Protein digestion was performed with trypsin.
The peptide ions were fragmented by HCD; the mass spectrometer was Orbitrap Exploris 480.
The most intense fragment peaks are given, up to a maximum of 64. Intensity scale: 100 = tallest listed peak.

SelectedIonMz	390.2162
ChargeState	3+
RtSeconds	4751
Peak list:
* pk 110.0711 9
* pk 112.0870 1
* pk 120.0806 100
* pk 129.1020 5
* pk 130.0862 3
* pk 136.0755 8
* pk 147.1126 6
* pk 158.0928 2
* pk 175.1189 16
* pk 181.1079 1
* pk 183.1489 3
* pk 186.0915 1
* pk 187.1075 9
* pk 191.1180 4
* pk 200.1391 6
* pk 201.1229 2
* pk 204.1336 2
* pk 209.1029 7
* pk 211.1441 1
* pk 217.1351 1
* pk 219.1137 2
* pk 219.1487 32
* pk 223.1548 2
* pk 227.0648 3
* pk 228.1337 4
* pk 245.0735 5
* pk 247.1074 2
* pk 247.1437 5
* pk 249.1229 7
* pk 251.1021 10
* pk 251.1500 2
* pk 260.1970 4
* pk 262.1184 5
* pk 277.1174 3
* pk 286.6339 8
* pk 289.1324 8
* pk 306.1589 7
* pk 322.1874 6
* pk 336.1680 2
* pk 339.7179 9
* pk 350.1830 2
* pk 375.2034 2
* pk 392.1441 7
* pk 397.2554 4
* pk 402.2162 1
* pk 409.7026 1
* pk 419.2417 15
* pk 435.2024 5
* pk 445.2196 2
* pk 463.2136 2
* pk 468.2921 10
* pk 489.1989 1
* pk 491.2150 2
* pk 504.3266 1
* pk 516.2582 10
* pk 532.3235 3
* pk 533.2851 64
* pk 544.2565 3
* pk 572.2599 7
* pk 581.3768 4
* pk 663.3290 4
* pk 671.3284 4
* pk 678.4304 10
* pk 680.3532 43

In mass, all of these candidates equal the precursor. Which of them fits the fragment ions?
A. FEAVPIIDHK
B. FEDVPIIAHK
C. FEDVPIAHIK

(C)
Looking at matched b and y ions, we get 2 for A, 8 for B and 10 for C.

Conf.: firm
Annotation: 110.0711 immonium H, 120.0806 immonium F, 129.1020 y1-H2O+, 130.0862 y1-NH3+, 147.1126 y1+, 249.1229 a2+, 260.1970 y2+, 277.1174 b2+, 322.1874 int IAH, 339.7179 y6++, 392.1441 b3+, 397.2554 y3+, 419.2417 int PIAH, 468.2921 y4+, 491.2150 b4+, 532.3235 int PIAHI, 581.3768 y5+, 678.4304 y6+